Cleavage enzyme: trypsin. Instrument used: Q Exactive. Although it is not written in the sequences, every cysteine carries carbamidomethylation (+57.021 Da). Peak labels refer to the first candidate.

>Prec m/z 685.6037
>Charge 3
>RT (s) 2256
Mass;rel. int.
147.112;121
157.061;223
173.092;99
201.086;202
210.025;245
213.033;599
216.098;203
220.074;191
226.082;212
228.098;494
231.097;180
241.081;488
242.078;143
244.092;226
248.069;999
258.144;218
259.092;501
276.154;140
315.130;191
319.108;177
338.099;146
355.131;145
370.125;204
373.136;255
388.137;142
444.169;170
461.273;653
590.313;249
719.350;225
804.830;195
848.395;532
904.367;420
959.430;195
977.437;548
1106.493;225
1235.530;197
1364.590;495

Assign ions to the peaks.
147.112: y1 +K, 276.154: y2 +E, 461.273: y4 +GK, 590.313: y5 +E, 719.350: y6 +E, 848.395: y7 +E, 977.437: y8 +E, 1106.493: y9 +E, 1235.530: y10 +E, 1364.590: y11 +E, 904.367: y15^2, 248.069: b2 +SC, 319.108: b3 +A, 258.144: y2-H2O, 959.430: y8-H2O, 220.074: a2, 173.092: internal-AE-CO, 201.086: internal-AE, 216.098: internal-EN-CO, 226.082: internal-EN-H2O, 231.097: internal-EE-CO, 241.081: internal-EE-H2O, 244.092: internal-EN, 259.092: internal-EE, 315.130: internal-AEN, 370.125: internal-EEE-H2O, 373.136: internal-ENE, 388.137: internal-EEE, 444.169: internal-AENE

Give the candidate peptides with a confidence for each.
SCAENEEEEEEEEGKEK (prob. 99%)

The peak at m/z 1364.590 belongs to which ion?
m/z 1364.590 represents y11, namely the last 11 residues (EEEEEEEGKEK), charge 1+.